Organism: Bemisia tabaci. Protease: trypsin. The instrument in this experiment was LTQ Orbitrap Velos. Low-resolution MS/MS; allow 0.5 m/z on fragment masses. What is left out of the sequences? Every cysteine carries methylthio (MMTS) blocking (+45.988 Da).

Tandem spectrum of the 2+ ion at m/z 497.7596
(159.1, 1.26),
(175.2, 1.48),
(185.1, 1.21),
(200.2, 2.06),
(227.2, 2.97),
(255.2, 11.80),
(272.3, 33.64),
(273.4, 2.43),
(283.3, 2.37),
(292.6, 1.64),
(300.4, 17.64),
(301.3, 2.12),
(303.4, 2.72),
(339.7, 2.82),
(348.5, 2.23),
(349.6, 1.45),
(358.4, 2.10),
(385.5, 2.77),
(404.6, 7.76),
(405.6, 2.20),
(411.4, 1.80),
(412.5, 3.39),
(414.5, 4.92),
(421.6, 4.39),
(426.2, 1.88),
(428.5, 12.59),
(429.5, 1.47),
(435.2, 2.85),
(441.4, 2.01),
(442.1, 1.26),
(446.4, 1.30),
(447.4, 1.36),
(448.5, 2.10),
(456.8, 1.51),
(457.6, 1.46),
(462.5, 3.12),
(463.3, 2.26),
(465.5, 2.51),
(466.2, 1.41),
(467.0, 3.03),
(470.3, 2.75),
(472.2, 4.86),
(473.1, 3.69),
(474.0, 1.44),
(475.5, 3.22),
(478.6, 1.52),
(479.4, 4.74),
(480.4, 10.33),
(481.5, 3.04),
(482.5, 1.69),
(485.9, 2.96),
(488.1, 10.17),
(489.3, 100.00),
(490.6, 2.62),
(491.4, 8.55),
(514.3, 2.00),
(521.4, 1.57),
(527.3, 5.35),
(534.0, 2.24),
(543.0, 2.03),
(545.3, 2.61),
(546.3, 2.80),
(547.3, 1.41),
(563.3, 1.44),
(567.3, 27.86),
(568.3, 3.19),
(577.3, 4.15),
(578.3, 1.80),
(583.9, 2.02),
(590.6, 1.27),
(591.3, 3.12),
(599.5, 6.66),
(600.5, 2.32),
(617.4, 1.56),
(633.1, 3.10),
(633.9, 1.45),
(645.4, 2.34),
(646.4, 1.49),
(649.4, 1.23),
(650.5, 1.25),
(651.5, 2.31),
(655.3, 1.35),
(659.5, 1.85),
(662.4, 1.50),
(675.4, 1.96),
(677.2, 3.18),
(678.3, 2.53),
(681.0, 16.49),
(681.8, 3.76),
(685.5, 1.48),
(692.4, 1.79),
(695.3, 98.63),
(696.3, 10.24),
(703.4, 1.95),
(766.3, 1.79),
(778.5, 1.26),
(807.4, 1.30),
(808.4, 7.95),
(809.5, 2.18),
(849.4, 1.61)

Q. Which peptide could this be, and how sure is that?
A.
1. WIQYTQR: high, 99%

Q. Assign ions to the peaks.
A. y5 = 695.3; a2 = 272.3; y4 = 567.3; b2 = 300.4; b3 = 428.5; y5 M+1 = 696.3; y4 M+1 = 568.3; b4 = 591.3; y2 = 303.4; b3 M+1 = 429.5

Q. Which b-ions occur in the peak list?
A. b2, b3 and b4.